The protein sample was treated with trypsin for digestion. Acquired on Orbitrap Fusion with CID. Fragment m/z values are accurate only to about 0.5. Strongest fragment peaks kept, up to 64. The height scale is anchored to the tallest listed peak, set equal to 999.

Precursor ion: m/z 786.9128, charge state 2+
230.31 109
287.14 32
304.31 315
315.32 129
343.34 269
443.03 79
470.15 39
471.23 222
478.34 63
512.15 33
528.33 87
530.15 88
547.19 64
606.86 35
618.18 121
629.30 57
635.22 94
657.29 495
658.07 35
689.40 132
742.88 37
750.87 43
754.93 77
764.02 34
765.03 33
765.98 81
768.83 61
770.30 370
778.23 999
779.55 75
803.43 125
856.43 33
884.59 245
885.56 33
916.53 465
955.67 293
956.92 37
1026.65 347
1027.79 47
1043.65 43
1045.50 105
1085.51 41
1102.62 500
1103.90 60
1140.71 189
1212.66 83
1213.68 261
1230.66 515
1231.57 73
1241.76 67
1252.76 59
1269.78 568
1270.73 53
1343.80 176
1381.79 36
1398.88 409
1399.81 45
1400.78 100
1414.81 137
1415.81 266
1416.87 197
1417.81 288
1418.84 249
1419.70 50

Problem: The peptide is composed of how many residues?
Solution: Residue count: 12.

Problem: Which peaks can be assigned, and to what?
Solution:
precursor-H2O^2: 778.23
b10: 1269.78
y11: 1230.66
y10: 1102.62
b4: 657.29
y8: 916.53
b11: 1398.88
b8: 1026.65
y2: 304.31
b7: 955.67
b1: 343.34
y11-NH3: 1213.68
b6: 884.59
b2: 471.23
b9: 1140.71
y6: 689.40
a1: 315.32
y7: 803.43
y5: 618.18
y9: 1045.50
b3: 528.33
y11-H2O: 1212.66
y11+i: 1231.57
a10: 1241.76
y4: 547.19
b10-NH3: 1252.76
b10+i: 1270.73
b8+i: 1027.79
b11+i: 1399.81
y10-NH3: 1085.51
b11-NH3: 1381.79
y11-H2O^2: 606.86
b6+i: 885.56
y2-NH3: 287.14

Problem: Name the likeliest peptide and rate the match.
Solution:
1. [+229.1629]-LQGELNAANEER | firm

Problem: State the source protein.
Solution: ISWI chromatin-remodeling complex ATPase CHR17 (PAPYR_5612, A0ABQ8UHC0), residues 1430 to 1441.